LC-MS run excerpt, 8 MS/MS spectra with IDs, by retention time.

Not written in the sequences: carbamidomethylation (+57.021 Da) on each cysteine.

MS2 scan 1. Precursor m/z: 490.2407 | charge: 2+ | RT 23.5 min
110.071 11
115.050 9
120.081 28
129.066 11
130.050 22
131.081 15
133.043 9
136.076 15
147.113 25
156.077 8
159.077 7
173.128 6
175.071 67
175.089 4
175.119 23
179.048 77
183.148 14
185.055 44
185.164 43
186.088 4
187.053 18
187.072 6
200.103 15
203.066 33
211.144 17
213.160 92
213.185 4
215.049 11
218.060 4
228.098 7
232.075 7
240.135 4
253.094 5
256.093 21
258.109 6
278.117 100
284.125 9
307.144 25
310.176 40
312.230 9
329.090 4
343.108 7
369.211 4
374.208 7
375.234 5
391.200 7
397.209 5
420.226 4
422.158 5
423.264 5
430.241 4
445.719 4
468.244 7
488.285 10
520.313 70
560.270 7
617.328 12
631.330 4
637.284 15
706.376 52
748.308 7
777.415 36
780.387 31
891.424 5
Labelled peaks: 147.11 is y(1), 310.18 is y(2), 423.26 is y(3), 520.31 is y(4), 706.38 is y(6), 777.42 is y(7), 203.07 is b(2), 185.06 is b(2)-H2O, 256.09 is b(3)-H2O, 175.07 is a(2), 258.11 is int(AGE), 284.13 is int(GEP), 374.21 is int(PLY), 397.21 is int(GEPL), 136.08 is Imm-Y
Sequence: DSAGEPLYK, probability 99%
Error: +1.0 ppm
Residues the ladder does not order: D1-S2, G4-E5

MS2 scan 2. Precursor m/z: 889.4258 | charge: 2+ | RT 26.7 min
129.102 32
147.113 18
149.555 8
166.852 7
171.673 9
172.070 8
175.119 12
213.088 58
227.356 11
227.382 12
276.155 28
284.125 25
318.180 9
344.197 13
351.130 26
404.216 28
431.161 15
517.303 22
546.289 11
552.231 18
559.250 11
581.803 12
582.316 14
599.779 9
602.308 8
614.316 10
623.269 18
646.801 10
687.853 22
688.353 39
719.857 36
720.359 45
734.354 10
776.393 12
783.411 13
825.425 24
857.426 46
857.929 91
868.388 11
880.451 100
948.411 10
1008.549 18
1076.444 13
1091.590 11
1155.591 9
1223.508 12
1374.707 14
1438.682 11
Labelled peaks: 147.11 is y(1), 276.16 is y(2), 404.22 is y(3), 517.30 is y(4), 783.41 is y(6), 880.45 is y(7), 1008.55 is y(8), 1155.59 is y(9), 1438.68 is y(12), 719.86 is y(12)++, 776.39 is y(13)++, 552.23 is b(5), 623.27 is b(6), 129.10 is y(1)-H2O, 1091.59 is y(9)-CH4SO, 1374.71 is y(12)-CH4SO, 687.85 is y(12)-CH4SO++, 857.43 is precursor-CH4SO++, 284.13 is int(PDA), 431.16 is int(PDAM[+15.9949]), 720.36 is y(12)++ isotope, 857.93 is precursor-CH4SO++ isotope
Sequence: [-17.0265]-QDLPDAM[+15.9949]KPHEIQEK, probability 99%
Error: +1.0 ppm
Residues the ladder does not order: Q1-D2, P4-D5, H10-E11

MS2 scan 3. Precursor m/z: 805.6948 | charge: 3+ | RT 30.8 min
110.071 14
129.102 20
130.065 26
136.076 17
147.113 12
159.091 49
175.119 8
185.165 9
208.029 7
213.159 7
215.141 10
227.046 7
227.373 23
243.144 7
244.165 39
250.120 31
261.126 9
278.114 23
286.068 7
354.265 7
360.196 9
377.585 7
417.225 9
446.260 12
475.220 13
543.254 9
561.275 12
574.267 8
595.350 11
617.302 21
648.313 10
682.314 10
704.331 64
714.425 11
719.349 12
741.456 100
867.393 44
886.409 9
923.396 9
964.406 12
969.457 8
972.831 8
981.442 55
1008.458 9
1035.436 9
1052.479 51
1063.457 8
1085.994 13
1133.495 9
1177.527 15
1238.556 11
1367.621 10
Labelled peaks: 175.12 is y(1), 417.23 is y(3), 617.30 is y(5), 704.33 is y(6), 867.39 is y(7), 981.44 is y(8), 1052.48 is y(9), 1238.56 is y(10), 278.11 is b(2), 648.31 is b(5), 719.35 is b(6), 1177.53 is b(10), 964.41 is y(8)-NH3, 250.12 is a(2), 243.14 is int(NK), 136.08 is Imm-Y, 159.09 is Imm-W
Sequence: NYNKQASEQNWANYSAEQNR, probability 99%
Error: -0.4 ppm
Residues the ladder does not order: N1-Y2, N3-Q5, S7-N10, A16-E17, Q18-N19

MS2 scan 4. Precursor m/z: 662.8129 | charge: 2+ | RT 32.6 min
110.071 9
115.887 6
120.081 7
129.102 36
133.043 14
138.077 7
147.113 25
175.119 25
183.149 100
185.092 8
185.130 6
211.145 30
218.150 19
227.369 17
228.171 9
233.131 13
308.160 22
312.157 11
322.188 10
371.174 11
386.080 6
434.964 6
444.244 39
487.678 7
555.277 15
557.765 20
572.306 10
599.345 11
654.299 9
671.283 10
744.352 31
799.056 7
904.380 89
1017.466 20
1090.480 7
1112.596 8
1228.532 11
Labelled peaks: 147.11 is y(1), 218.15 is y(2), 444.24 is y(4), 572.31 is y(5), 744.35 is y(7), 904.38 is y(8), 1017.47 is y(9), 557.77 is y(10)++, 308.16 is b(3), 129.10 is y(1)-H2O, 555.28 is y(5)-NH3, 654.30 is precursor-NH3++, 183.15 is int(PI-CO), 211.15 is int(PI), 371.17 is int(PIC), 671.28 is int(PICGDQ), 133.04 is Imm-C(cam)
Sequence: [-17.0265]-QVPICGDQPEAK, probability 99%
Error: -1.2 ppm
Residues the ladder does not order: Q1-V2, G6-D7, P9-E10

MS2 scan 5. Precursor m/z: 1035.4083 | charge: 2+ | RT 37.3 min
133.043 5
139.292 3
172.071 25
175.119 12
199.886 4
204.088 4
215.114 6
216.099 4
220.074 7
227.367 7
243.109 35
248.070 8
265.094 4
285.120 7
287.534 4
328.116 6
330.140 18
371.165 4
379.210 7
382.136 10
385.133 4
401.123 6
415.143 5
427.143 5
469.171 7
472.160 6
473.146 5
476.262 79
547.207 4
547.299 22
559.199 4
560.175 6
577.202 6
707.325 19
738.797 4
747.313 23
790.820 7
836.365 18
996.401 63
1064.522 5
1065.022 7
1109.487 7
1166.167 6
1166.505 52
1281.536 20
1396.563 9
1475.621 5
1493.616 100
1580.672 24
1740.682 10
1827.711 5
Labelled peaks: 175.12 is y(1), 379.21 is y(3), 476.26 is y(4), 547.30 is y(5), 707.33 is y(6), 836.37 is y(7), 996.40 is y(8), 1109.49 is y(9), 1166.51 is y(10), 1281.54 is y(11), 1396.56 is y(12), 1493.62 is y(13), 747.31 is y(13)++, 790.82 is y(14)++, 1740.68 is y(15), 1827.71 is y(16), 172.07 is b(2), 243.11 is b(3), 330.14 is b(4), 577.20 is b(6), 1475.62 is y(13)-H2O, 738.80 is y(13)-NH3++, 472.16 is b(5)-H2O, 473.15 is b(5)-NH3, 559.20 is b(6)-H2O, 560.18 is b(6)-NH3, 215.11 is a(3), 216.10 is int(GAS), 220.07 is int(SC-CO), 248.07 is int(SC), 328.12 is int(PDD), 385.13 is int(PDDG), 415.14 is int(SPDD), 133.04 is Imm-C(cam)
Sequence: NGASCSPDDGICECAPGFR, probability 99%
Error: -0.8 ppm
Residues the ladder does not order: N1-G2, G17-F18

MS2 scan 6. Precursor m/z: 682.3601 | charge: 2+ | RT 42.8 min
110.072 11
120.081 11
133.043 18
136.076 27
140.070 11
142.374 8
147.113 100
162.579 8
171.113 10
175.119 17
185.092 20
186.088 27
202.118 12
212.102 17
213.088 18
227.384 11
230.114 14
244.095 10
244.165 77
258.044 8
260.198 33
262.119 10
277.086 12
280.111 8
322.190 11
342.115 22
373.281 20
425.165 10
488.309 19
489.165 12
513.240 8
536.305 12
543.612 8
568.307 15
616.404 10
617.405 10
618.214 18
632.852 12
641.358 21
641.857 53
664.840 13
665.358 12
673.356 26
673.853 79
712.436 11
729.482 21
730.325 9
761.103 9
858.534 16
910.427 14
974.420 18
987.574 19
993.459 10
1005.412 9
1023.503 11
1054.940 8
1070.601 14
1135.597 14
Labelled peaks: 147.11 is y(1), 260.20 is y(2), 373.28 is y(3), 488.31 is y(4), 616.40 is y(5), 729.48 is y(6), 858.53 is y(7), 987.57 is y(8), 230.11 is b(2), 212.10 is b(2)-H2O, 213.09 is b(2)-NH3, 489.17 is b(4)-NH3, 618.21 is b(5)-NH3, 974.42 is b(8)-NH3, 202.12 is a(2), 673.36 is precursor-H2O++, 673.85 is precursor-NH3++, 277.09 is int(M[+15.9949]E)
Sequence: QTM[+15.9949]EELKDLLK, probability 99%
Error: -0.6 ppm
Residues the ladder does not order: Q1-T2

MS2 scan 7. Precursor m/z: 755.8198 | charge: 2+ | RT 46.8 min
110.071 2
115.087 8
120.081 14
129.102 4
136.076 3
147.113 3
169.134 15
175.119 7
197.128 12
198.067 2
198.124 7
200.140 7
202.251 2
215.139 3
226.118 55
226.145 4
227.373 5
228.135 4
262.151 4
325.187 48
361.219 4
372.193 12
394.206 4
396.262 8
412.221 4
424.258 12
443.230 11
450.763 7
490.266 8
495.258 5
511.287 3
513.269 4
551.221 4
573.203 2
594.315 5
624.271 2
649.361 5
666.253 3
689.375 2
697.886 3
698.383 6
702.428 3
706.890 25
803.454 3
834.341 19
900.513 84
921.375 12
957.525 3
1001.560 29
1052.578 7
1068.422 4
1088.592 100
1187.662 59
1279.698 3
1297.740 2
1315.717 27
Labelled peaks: 175.12 is y(1), 262.15 is y(2), 551.22 is y(4), 666.25 is y(5), 834.34 is y(7), 921.38 is y(8), 372.19 is b(3), 443.23 is b(4), 197.13 is a(2), 120.08 is Imm-F
Sequence: [-17.0265]-QLFAM[+15.9949]SPADECSR, probability 90%
Error: +1.5 ppm
Residues the ladder does not order: Q1-F3, P7-A8, E10-C11
Probably mixed in: VPQVSTPTLVEVSR (2+), giving 325.19 is b(3), 361.22 is y(3), 424.26 is b(4), 490.27 is y(4), 511.29 is b(5), 900.51 is y(8), 1001.56 is y(9), 1088.59 is y(10), 1187.66 is y(11), 1315.72 is y(12)

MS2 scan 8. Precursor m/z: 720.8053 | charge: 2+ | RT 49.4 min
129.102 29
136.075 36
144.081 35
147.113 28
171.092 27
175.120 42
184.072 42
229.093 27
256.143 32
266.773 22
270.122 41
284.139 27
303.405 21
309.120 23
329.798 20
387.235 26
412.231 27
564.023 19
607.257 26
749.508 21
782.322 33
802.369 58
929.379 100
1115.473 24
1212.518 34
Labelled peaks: 147.11 is y(1), 782.32 is y(6), 929.38 is y(7), 1115.47 is y(8), 1212.52 is y(9), 229.09 is b(2), 129.10 is y(1)-H2O, 309.12 is b(3)-NH3
Sequence: NNPWFCDCSIK, probability 99%
Error: -0.1 ppm
Residues the ladder does not order: C6-I10

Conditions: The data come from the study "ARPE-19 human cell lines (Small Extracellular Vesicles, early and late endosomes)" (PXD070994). Species: Homo sapiens. The proteins were cleaved with trypsin. Acquisition was done on Q Exactive HF.